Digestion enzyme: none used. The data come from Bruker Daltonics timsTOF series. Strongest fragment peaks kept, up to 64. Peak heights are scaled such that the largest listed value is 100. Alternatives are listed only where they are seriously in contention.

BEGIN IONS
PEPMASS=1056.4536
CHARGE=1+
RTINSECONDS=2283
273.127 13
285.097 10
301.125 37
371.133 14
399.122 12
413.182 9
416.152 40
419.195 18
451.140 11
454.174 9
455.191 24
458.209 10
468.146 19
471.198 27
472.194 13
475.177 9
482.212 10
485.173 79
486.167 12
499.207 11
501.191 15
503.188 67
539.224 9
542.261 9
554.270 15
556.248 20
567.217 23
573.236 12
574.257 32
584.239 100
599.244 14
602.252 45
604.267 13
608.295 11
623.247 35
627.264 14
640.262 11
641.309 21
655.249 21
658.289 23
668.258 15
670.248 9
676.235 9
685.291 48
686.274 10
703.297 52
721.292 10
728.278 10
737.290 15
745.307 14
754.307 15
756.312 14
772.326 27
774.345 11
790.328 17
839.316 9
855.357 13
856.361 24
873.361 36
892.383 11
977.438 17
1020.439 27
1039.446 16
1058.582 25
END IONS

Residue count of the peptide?
It contains 9 residues.

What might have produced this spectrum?
NWDSVTSTF - secure, 99%

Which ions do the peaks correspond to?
{"a2": 273.127, "b2": 301.125, "b3": 416.152, "b4-18": 485.173, "b4": 503.188, "y5": 554.270, "a5": 574.257, "b5-18": 584.239, "b5": 602.252, "y6": 641.309, "b6-18": 685.291, "b6-17": 686.274, "b6": 703.297, "b7-18": 772.326, "b7": 790.328, "b8-18": 873.361}